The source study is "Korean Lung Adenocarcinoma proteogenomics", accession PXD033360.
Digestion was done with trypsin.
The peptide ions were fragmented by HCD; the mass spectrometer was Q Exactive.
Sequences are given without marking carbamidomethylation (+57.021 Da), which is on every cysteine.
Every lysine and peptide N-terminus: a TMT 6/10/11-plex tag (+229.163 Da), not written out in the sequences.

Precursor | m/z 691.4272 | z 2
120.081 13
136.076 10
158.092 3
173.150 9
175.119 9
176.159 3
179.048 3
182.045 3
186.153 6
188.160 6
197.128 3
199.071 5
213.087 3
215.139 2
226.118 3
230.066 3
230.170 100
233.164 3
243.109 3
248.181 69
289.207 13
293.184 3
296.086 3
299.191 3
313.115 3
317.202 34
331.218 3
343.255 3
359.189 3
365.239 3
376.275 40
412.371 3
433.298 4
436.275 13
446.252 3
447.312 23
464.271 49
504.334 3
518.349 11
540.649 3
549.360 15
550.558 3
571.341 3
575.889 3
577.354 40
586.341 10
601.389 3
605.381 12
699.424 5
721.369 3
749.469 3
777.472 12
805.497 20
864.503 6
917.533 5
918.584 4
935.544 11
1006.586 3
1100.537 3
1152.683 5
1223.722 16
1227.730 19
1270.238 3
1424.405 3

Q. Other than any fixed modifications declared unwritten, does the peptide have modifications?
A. The answer is no.

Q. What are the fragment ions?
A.
| m/z | ion |
|---|---|
| 376.28 | y1+ +K |
| 447.31 | y2+ +A |
| 518.35 | y3+ +A |
| 605.38 | y4+ +S |
| 805.50 | y6+ +LS |
| 918.58 | y7+ +I |
| 317.20 | b1+ +S |
| 464.27 | b2+ +F |
| 577.35 | b3+ +I |
| 777.47 | b5+ +LS |
| 864.50 | b6+ +S |
| 935.54 | b7+ +A |
| 1006.59 | b8+ +A |
| 917.53 | b7-H2O+ |
| 289.21 | a1+ |
| 436.28 | a2+ |
| 549.36 | a3+ |
| 120.08 | F immonium |
| 230.17 | cleaved tag |

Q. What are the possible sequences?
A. SFILSSAAK, probability 0.99

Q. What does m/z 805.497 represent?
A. The signal at m/z 805.497 is annotated y6+: the last 6 residues (LSSAAK), charge 1+.

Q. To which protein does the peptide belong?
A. COMM domain-containing protein 4 (COMMD4, Q9H0A8), residues 73 to 81.

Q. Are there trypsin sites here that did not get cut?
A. None.

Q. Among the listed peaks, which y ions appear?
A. y1, y2, y3, y4, y6 and y7.